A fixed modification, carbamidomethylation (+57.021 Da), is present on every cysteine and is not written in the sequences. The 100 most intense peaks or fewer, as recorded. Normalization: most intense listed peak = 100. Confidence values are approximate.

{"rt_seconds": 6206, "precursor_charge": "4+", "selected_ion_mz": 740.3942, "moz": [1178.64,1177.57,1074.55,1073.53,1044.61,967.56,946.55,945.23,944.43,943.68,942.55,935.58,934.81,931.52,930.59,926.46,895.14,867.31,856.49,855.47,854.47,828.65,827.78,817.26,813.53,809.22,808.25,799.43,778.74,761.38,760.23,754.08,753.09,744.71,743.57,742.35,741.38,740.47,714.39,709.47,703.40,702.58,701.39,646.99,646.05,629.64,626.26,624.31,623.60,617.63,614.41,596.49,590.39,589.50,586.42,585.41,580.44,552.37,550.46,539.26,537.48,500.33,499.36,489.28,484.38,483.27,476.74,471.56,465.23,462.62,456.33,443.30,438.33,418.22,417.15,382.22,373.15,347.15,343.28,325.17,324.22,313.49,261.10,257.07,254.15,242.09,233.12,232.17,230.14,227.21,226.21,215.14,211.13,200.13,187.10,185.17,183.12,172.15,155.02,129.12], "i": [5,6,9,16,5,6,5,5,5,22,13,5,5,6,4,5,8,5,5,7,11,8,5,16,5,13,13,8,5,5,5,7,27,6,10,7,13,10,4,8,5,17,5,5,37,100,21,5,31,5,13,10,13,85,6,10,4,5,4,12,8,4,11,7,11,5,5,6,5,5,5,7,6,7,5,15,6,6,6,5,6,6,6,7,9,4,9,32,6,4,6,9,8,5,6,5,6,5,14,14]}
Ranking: {"AKPYPGSPSGMPGVQTLLPLLLDHAAN[Deamidated]GR": "98%"}
PTMs: deamidation on N27
Elemental formula: C132H212N36O39S
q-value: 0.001
Observed mass: 2957.548 Da
Matched peaks: 172.15 a2, 183.12 b2-NH3, 200.13 b2, 215.14 y2-NH3, 232.17 y2, 347.15 y3, 418.22 y4, 484.38 y9²⁺, 489.28 y5, 539.26 b5-H2O or y15-H2O³⁺, 589.50 y11²⁺, 614.41 b6, 623.60 y18-H2O³⁺, 626.26 y6, 629.64 y18³⁺, 646.05 y12²⁺, 701.39 b7, 702.58 y13²⁺, 753.09 y14²⁺, 817.26 y15²⁺, 854.47 y8, 855.47 y8 13C, 895.14 y17²⁺, 942.55 b10, 943.68 y18²⁺, 967.56 y9, 1073.53 b11, 1074.55 b11 13C

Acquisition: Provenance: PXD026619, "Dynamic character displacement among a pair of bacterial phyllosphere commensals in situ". Species listed for the study: Rhizobium sp. Leaf68 and Sphingomonas sp. Leaf257. The protease used was trypsin. Instrument = Orbitrap Fusion; fragmentation = HCD. MS2 resolution: low (0.5 m/z tolerance).